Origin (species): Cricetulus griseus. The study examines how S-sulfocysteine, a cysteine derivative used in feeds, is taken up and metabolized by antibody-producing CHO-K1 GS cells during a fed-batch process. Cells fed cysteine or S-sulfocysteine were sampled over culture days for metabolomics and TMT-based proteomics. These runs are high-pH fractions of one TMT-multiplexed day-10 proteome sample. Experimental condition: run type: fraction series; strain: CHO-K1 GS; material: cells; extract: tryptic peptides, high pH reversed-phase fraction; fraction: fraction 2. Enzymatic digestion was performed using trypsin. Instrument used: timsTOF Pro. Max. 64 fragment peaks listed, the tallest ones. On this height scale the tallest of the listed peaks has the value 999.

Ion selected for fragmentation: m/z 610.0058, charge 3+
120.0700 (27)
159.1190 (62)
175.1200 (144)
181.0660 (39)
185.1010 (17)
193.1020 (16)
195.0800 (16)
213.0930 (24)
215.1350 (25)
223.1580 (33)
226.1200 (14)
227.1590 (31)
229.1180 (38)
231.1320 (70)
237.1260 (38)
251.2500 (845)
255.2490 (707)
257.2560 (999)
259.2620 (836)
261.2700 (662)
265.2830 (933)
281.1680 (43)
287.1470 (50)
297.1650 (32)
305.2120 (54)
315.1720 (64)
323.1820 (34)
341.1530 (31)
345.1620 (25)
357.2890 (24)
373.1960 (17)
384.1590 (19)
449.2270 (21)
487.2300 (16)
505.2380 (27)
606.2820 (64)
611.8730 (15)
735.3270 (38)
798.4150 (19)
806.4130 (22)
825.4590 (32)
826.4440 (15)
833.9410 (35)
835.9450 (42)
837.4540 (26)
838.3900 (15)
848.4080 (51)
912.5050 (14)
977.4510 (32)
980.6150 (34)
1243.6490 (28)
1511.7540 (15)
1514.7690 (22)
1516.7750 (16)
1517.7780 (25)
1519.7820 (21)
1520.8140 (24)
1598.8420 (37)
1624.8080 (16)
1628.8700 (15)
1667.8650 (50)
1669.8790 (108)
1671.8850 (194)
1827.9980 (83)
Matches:
#1 (tmtpro)-NK(tmtpro)ELETSQDR (90%)
Elemental formula: C64[13C]14H132N18[15N]4O27
Theoretical neutral mass: 1826.9983 Da
Bonds covered: 6 of 9
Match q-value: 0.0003
Source protein: Nucleoprotein TPR (Tpr, A0A8C2MUJ2)
Residues: 166-175
Organism: Cricetulus griseus
Measured neutral mass: 1826.996 Da
Order taken from the database: N1-K2, S7-D9
Assigned peaks: y(1)+ 175.12 | y(4)-H2O+ 487.23 | y(4)+ 505.24 | y(5)+ 606.28 | b(5)++ 611.87 | y(6)+ 735.33 | y(7)+ 848.41 | y(8)+ 977.45 | b(3)+ 980.62 | precursor+ 1828.00